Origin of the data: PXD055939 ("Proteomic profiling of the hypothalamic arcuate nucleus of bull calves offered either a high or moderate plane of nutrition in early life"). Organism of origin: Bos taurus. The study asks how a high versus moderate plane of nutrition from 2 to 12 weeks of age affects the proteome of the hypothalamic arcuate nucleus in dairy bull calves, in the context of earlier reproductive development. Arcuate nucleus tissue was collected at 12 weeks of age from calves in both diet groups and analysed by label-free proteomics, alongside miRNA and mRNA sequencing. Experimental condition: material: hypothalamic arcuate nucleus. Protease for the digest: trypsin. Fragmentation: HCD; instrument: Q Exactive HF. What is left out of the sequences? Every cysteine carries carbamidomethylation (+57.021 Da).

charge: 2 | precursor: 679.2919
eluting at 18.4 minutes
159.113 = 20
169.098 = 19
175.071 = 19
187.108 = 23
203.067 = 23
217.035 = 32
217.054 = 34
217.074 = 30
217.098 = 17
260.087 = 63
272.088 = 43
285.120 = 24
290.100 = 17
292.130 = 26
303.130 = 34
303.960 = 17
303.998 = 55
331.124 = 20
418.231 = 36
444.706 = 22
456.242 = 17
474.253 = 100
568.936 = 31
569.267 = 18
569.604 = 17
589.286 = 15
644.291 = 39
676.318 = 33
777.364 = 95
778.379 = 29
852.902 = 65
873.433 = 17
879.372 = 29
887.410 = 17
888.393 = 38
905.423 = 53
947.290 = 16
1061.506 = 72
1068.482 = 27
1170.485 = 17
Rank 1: DSSYQTSDPTEK
Certainty: 99%
Modified residues: none | Intensity explained: 43% | Backbone bonds with an ion: 7 of 11 | From protein: Brain enriched myelin associated protein 1 (BCAS1, A0A3Q1LQB6) | Measured neutral mass: 1356.569 Da | Residues whose order the peaks leave open: D1-S2, P9-K12
Fragment assignments:
| m/z | ion |
|---|---|
| 474.253 | y4 |
| 589.286 | y5 |
| 676.318 | y6 |
| 777.364 | y7 |
| 905.423 | y8 |
| 1068.482 | y9 |
| 203.067 | b2 |
| 290.100 | b3 |
| 456.242 | y4-H2O |
| 887.410 | y8-H2O |
| 888.393 | y8-NH3 |
| 444.706 | y8-NH3++ |
| 569.267 | y10-H2O++ |
| 272.088 | b3-H2O |
| 175.071 | a2 |
| 292.130 | int. YQ |